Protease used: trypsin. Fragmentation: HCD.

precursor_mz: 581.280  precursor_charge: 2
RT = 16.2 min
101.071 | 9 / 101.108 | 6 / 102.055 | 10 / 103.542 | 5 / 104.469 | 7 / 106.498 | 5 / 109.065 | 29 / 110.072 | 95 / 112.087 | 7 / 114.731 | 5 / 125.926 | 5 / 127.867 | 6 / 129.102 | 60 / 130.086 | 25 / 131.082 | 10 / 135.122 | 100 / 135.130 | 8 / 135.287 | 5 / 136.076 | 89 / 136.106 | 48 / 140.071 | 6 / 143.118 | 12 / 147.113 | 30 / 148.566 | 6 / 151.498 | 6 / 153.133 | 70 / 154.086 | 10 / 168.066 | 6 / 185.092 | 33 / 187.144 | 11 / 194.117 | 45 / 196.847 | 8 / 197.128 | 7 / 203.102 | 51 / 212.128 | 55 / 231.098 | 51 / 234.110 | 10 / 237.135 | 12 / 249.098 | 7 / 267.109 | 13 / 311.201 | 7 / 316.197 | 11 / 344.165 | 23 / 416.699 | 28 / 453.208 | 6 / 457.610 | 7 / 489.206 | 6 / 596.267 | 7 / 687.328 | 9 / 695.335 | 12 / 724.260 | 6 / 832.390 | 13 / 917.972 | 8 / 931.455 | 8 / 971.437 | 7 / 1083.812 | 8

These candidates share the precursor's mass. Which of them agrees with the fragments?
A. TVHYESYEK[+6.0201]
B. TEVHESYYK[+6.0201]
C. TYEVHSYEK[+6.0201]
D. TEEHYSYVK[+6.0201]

Answer: B

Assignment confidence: 99%
Labelled peaks: y1-18 (135.122) | imm H (110.072) | imm Y (136.076) | y1 (153.133) | a2 (203.102) | b2 (231.098) | y1-17 (136.106) | y6^2+ (416.699) | int HE (267.109) | y6 (832.390) | int VH (237.135) | y5 (695.335) | y2 (316.197) | imm E (102.055) | y7 (931.455) | b5 (596.267) | int HE-18 (249.098) | int VHES (453.208)